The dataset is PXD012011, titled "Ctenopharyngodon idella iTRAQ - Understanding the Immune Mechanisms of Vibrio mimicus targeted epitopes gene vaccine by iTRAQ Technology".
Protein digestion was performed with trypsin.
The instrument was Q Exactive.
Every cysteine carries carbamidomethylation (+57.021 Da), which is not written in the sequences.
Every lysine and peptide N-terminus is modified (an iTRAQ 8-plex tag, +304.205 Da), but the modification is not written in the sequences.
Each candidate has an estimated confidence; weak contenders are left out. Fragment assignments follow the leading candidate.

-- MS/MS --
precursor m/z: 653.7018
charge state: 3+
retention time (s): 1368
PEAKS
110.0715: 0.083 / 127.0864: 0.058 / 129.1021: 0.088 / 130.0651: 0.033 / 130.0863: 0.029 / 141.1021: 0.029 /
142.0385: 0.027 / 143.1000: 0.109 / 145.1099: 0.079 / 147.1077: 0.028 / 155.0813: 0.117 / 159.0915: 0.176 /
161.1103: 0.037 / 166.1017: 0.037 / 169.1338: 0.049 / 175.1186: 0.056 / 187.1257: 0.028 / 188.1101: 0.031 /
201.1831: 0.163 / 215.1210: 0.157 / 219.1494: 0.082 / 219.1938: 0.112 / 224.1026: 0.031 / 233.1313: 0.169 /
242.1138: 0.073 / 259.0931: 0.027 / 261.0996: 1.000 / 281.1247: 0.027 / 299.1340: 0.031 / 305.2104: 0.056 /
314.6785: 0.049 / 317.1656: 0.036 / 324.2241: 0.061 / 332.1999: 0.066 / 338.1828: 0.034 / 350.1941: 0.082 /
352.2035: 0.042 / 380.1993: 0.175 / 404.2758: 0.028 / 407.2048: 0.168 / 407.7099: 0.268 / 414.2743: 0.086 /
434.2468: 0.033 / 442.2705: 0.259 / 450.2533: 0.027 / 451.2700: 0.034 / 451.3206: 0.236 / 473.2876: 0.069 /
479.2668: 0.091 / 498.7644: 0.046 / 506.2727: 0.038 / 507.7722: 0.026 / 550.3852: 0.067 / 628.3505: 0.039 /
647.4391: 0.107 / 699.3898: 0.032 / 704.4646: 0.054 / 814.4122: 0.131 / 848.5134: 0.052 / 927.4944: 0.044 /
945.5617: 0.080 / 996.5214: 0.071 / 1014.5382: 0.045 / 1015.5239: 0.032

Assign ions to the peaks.
110.0715	immonium H
159.0915	immonium W
224.1026	int. SPG-H2O
242.1138	int. SPG
299.1340	int. PGSG
305.2104	cleaved tag
314.6785	b2^2
324.2241	y3^2
350.1941	b3^2
407.7099	b4^2
414.2743	a1
442.2705	b1
451.3206	y1
473.2876	y7^2
498.7644	b6-H2O^2
507.7722	b6^2
550.3852	y2
628.3505	b2
647.4391	y3
699.3898	b3
704.4646	y4
814.4122	b4
848.5134	y6
927.4944	b5
945.5617	y7
996.5214	b6-H2O
1014.5382	b6

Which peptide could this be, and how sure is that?
HWADLSPGSGPVK
Est. probability: 99%
Other contenders: none

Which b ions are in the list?
b1, b2, b3, b4, b5 and b6.

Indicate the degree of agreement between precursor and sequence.
Using the theoretical m/z of 653.7018, one obtains an error of 0.0 ppm.